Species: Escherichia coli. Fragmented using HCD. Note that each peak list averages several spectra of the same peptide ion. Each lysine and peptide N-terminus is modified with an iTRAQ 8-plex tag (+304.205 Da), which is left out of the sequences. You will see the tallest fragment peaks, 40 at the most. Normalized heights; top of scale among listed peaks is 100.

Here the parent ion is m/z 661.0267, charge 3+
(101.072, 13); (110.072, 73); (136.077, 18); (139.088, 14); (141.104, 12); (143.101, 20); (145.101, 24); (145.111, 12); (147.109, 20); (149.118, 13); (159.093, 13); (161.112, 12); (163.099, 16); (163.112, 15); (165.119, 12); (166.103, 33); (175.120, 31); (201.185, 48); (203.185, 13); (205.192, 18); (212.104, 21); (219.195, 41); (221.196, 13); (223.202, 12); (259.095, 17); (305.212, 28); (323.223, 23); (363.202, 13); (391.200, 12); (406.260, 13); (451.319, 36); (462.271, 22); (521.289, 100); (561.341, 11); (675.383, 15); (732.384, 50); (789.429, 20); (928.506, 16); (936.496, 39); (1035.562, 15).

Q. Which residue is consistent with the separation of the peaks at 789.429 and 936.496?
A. The spacing of 147.067 matches phenylalanine (F), whose residue mass is 147.068.

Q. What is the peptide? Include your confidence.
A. TDPNLTVFNNVVTSR (99%)

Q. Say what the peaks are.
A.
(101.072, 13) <unknown>; (110.072, 73) <unknown>; (136.077, 18) <unknown>; (139.088, 14) <unknown>; (141.104, 12) <unknown>; (143.101, 20) <unknown>; (145.101, 24) <unknown>; (145.111, 12) <unknown>; (147.109, 20) <unknown>; (149.118, 13) <unknown>; (159.093, 13) <unknown>; (161.112, 12) <unknown>; (163.099, 16) <unknown>; (163.112, 15) <unknown>; (165.119, 12) <unknown>; (166.103, 33) <unknown>; (175.120, 31) <y1>; (201.185, 48) <unknown>; (203.185, 13) <unknown>; (205.192, 18) <unknown>; (212.104, 21) <unknown>; (219.195, 41) <unknown>; (221.196, 13) <unknown>; (223.202, 12) <unknown>; (259.095, 17) <unknown>; (305.212, 28) <intact tag>; (323.223, 23) <unknown>; (363.202, 13) <y3>; (391.200, 12) <unknown>; (406.260, 13) <b1>; (451.319, 36) <unknown>; (462.271, 22) <y4>; (521.289, 100) <b2>; (561.341, 11) <y5>; (675.383, 15) <y6>; (732.384, 50) <b4>; (789.429, 20) <y7>; (928.506, 16) <b6-H2O>; (936.496, 39) <y8>; (1035.562, 15) <y9>.

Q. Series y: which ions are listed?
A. y1, y3, y4, y5, y6, y7, y8 and y9.

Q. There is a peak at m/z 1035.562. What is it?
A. The identity of the m/z 1035.562 peak is y9: the last 9 residues (VFNNVVTSR), charge 1+.